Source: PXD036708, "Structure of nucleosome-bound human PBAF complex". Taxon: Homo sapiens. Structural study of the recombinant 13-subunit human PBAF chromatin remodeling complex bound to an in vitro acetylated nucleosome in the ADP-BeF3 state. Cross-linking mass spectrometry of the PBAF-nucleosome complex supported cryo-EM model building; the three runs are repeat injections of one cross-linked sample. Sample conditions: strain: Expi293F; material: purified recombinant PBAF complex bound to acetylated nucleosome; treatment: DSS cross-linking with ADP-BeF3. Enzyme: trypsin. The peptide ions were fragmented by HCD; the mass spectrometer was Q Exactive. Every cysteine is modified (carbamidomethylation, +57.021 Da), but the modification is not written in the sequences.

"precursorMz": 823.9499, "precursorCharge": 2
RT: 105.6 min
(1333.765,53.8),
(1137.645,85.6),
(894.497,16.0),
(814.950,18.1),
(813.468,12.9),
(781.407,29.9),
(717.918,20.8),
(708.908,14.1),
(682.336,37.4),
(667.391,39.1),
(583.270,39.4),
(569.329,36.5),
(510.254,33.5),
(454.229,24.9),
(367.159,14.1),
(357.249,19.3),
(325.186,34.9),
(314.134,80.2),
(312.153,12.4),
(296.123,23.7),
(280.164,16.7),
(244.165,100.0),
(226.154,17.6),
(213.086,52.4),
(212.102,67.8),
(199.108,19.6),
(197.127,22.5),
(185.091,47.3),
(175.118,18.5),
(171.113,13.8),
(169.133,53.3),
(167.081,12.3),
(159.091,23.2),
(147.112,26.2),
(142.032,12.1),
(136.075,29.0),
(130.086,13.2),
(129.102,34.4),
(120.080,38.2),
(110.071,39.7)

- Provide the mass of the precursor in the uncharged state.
  1645.885 Da, obtained as 2 × (m/z − 1.00728).

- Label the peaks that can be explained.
  y1: 147.112
y2: 244.165
y3: 357.249
y7: 813.468
y10: 1137.645
y10^2: 569.329
y12: 1333.765
y12^2: 667.391
y13^2: 717.918
b2: 213.086
b3: 314.134
b5: 510.254
y1-H2O: 129.102
y1-NH3: 130.086
y2-H2O: 226.154
y13-H2O^2: 708.908
b3-H2O: 296.123
a2: 185.091
precursor-H2O^2: 814.950
int PV-CO: 169.133
int PT-CO: 171.113
int PV: 197.127
int PT: 199.108
int PN: 212.102
int PNI: 325.186
int PNIE: 454.229
int PNIEE: 583.270
int PNIEEV: 682.336

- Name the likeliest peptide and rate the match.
  DPTPVPNIEEVVLPK
Confidence in the match: firm